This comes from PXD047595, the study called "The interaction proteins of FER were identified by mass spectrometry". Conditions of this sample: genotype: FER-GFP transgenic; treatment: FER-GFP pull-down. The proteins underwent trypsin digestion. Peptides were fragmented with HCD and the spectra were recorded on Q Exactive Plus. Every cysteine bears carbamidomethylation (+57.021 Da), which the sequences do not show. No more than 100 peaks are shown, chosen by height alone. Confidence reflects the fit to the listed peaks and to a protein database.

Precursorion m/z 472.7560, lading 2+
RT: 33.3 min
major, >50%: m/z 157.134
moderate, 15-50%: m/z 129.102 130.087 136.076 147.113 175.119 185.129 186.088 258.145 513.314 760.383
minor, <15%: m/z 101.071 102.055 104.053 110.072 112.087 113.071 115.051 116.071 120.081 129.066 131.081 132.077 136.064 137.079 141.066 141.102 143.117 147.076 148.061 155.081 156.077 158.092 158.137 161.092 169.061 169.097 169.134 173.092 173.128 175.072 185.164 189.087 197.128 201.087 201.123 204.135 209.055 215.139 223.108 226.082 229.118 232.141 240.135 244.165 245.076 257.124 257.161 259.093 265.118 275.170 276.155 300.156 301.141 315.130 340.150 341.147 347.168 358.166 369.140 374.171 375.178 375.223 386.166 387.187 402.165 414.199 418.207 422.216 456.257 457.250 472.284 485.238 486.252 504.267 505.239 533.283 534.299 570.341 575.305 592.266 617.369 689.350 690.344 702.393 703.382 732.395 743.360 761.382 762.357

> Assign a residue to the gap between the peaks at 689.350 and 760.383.
The spacing of 71.033 matches alanine (A), whose residue mass is 71.037.

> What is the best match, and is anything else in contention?
ALANAEVEK 0.99

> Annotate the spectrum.
immonium E 102.055 | y1-H2O 129.102 | y1-NH3 130.087 | y1 147.113 | a2 157.134 | a2 M+1 158.137 | b2 185.129 | internal-ANA 257.124 | y2-H2O 258.145 | y2 276.155 | internal-AEV 300.156 | internal-NAE 315.130 | y3 375.223 | internal-ANAE 386.166 | internal-NAEV 414.199 | y4-H2O 486.252 | y4 504.267 | y5 575.305 | y6 689.350 | y7-NH3 743.360 | y7 760.383 | y7 M+1 761.382

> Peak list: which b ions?
b2.

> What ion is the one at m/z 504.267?
What appears at m/z 504.267 is y4, namely the last 4 residues (EVEK), charge 1+.